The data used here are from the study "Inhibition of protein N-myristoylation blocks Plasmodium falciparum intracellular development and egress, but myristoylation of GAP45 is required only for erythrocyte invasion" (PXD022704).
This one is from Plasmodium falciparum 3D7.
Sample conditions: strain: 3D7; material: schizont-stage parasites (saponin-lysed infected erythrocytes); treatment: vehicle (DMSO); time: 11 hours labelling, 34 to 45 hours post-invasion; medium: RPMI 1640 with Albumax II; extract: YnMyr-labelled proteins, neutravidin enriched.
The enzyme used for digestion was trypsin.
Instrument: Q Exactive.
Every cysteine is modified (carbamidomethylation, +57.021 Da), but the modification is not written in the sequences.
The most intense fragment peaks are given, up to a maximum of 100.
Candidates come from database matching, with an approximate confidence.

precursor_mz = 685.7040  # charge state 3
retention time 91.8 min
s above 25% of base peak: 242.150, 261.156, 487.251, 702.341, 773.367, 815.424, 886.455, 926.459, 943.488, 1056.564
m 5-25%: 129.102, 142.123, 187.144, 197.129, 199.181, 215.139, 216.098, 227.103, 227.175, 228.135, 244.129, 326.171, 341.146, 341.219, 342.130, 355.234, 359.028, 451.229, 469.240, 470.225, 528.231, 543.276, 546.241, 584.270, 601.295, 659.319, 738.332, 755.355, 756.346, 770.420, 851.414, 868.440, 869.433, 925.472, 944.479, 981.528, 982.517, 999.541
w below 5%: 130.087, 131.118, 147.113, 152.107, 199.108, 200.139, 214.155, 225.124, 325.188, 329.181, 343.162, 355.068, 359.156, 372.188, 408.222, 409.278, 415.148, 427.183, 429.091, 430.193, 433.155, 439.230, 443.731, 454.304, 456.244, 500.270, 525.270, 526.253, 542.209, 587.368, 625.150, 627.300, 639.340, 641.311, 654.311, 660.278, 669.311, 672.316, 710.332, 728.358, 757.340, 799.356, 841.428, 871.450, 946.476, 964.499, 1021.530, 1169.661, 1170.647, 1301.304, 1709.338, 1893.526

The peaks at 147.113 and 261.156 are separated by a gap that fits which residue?
The gap equals 114.043 and corresponds to asparagine (N), which has a residue mass of 114.043.

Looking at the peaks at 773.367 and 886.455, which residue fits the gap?
The step is 113.088; leucine or isoleucine (L/I) has residue mass 113.084 and matches it.

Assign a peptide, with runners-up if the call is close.
LTESDLNILLQITNPENK
How sure: confident
Other candidates: n/a

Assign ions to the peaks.
y4 at 487.251, y6 at 702.341, y7 at 815.424, b8 at 886.455, b7 at 773.367, y9 at 1056.564, y2 at 261.156, y8 at 943.488, y8-NH3 at 926.459, int. LQ at 242.150, y5 at 601.295, y8-H2O at 925.472, b9 at 999.541, b2 at 215.139, a2 at 187.144, b2-H2O at 197.129, int. NPE at 341.146, b8-NH3 at 869.433, b8-H2O at 868.440, b7-H2O at 755.355, y4-NH3 at 470.225, int. PE at 227.103, b7-NH3 at 756.346, int. LNI at 341.219, b9-NH3 at 982.517, int. IL at 227.175, int. LN at 228.135, b5-H2O at 528.231, int. IL-CO at 199.181, y5-NH3 at 584.270, b9-H2O at 981.528, int. LLQ at 355.234, b6 at 659.319, b5 at 546.241, y1-H2O at 129.102, b3-H2O at 326.171, int. TN at 216.098, y4-H2O at 469.240, y4^2+ at 244.129, b6-H2O at 641.311, y10 at 1169.661, y1 at 147.113, int. LNIL at 454.304, int. LN-CO at 200.139, int. SDLN at 430.193, y3-H2O at 372.188, int. PE-CO at 199.108, int. DLNI at 456.244, int. TESD at 433.155, y6-NH3^2+ at 343.162, int. LQ-CO at 214.155, y1-NH3 at 130.087, y7^2+ at 408.222, int. ITN at 329.181

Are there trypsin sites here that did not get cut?
None present.

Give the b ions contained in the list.
b2, b5, b6, b7, b8 and b9.

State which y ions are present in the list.
y1, y2, y4, y5, y6, y7, y8, y9 and y10.